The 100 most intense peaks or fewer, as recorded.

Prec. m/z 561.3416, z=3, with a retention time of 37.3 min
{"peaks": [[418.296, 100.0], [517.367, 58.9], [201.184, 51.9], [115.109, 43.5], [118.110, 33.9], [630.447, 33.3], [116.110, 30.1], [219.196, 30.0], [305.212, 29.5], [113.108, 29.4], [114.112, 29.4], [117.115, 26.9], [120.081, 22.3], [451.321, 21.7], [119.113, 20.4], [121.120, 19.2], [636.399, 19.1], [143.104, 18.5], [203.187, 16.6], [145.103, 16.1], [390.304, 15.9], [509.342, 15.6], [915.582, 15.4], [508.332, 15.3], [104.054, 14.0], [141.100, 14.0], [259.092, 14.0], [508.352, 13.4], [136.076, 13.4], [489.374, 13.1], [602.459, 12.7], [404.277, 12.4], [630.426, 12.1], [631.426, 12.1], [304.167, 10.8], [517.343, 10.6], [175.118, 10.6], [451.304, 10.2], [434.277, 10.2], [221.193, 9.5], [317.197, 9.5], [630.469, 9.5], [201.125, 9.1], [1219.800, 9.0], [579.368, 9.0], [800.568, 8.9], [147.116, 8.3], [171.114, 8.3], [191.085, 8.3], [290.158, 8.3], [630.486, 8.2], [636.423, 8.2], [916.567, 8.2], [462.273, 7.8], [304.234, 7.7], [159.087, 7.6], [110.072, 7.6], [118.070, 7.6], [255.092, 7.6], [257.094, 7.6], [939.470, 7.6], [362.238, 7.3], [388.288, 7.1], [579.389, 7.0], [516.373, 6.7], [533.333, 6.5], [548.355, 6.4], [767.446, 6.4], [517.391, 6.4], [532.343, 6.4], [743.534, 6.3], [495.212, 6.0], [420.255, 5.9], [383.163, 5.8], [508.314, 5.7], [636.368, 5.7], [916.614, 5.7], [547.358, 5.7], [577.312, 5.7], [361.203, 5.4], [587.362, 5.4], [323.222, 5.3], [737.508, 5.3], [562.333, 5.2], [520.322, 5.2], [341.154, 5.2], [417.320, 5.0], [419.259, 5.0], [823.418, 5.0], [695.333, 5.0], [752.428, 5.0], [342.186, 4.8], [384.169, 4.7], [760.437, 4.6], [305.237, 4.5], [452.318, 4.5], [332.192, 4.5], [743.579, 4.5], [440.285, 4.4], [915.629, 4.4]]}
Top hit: [iTRAQ8plex]-LVLLGDMGAGK[iTRAQ8plex], probability 90% or [iTRAQ8plex]-IVLLGDMGAGK[iTRAQ8plex], probability 10%
The I/L forms fit the peaks equally well.
Theoretical neutral mass: 1681.0058 Da | Explained intensity: 48% | Measured neutral mass: 1681.003 Da | Order taken from the database: none
Annotation (first sequence): b1 (418.296); b2 (517.367); reporter ion (115.109); reporter ion (118.110); b3 (630.447); reporter ion (116.110); tag ion (305.212); reporter ion (113.108); reporter ion (114.112); reporter ion (117.115); y1 (451.321); reporter ion (119.113); reporter ion (121.120); y4 (636.399); a1 (390.304); b6 (915.582); y2 (508.332); Imm-M (104.054); a2 (489.374); a3 (602.459); y3 (579.368); b5 (800.568); y7 (939.470); y5 (767.446); b4 (743.534)

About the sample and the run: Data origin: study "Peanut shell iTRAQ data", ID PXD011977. This one is from Arachis hypogaea. Sample details: run type: fraction series; material: shell; extract: high-pH reversed-phase peptide fraction; itraq channels: mixed treatment conditions. Proteolytic enzyme: trypsin. The experiment used TripleTOF 5600 as its mass spectrometer.